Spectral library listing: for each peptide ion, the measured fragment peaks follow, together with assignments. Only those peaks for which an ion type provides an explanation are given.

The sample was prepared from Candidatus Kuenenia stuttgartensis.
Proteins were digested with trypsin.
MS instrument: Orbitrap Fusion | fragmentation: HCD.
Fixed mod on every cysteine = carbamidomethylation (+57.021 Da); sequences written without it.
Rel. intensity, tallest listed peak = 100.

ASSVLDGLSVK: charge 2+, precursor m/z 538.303
129.103 9 y1-H2O
130.087 4 y1-NH3
131.082 13 a2
141.067 3 b2-H2O
147.114 10 y1
159.078 14 b2
159.114 21 internal SV-CO
169.098 4 internal SV-H2O
187.109 9 internal SV
201.125 3 internal LS
228.099 24 b3-H2O
229.120 3 internal LD
246.110 4 b3
246.183 4 y2
256.131 6 internal SSV-H2O
258.146 2 internal GLS
274.141 2 internal SSV
286.141 4 internal LDG
317.184 5 a4
327.168 11 b4-H2O
333.215 14 y3
345.178 3 b4
366.220 2 y7^2+
373.174 2 internal DGLS
450.266 5 y9-H2O^2+
503.321 29 y5
618.349 49 y6
713.423 4 y7-H2O
731.434 100 y7
830.503 23 y8
899.524 3 y9-H2O
917.535 32 y9
1004.567 5 y10
ID confidence: 0.99

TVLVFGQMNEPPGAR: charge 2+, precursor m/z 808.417
120.082 5 F immonium
173.130 23 a2
175.120 5 y1
185.166 9 internal VL-CO
201.125 52 b2
213.161 9 internal VL
219.151 3 internal VF-CO
247.146 2 internal VF
296.199 3 b3-H2O
314.209 58 b3
333.158 5 internal FGQ
385.283 6 a4
395.268 2 b4-H2O
400.233 8 y4
413.278 13 b4
480.259 7 y5-NH3
497.286 84 y5
542.337 2 b5-H2O
560.347 2 b5
599.359 2 b6-H2O
602.286 3 y11^2+
608.318 2 y6-H2O
626.329 8 y6
740.373 20 y7
871.414 26 y8
982.447 3 y9-NH3
999.473 13 y9
1039.468 5 y10-NH3
1056.495 76 y10
1119.556 2 b10
1186.538 5 y11-NH3
1203.565 100 y11
1302.633 24 y12
1415.718 12 y13
ID confidence: 0.99

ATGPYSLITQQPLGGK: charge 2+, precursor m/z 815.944
129.103 7 y1-H2O
136.077 16 Y immonium
147.114 9 y1
155.082 13 b2-H2O
204.135 7 y2
212.104 5 b3-H2O
233.130 19 internal PY-CO
261.125 8 internal PY
261.157 29 y3
318.146 9 internal GPY
348.156 10 internal PYS
356.231 6 y4-H2O
357.215 7 y4-NH3
374.242 18 y4
405.179 5 internal GPYS
461.242 5 internal PYSL
471.295 100 y5
472.223 5 b5-H2O
559.254 5 b6-H2O
582.327 18 y6-NH3
599.354 12 y6
672.339 13 b7-H2O
690.349 6 b7
701.395 7 y13^2+
701.896 8 y13^2+ isotope
710.386 7 y7-NH3
727.413 15 y7
785.424 6 b8-H2O
828.462 83 y8
941.547 67 y9
1054.631 28 y10
1141.664 39 y11
1304.725 8 y12
ID confidence: 0.99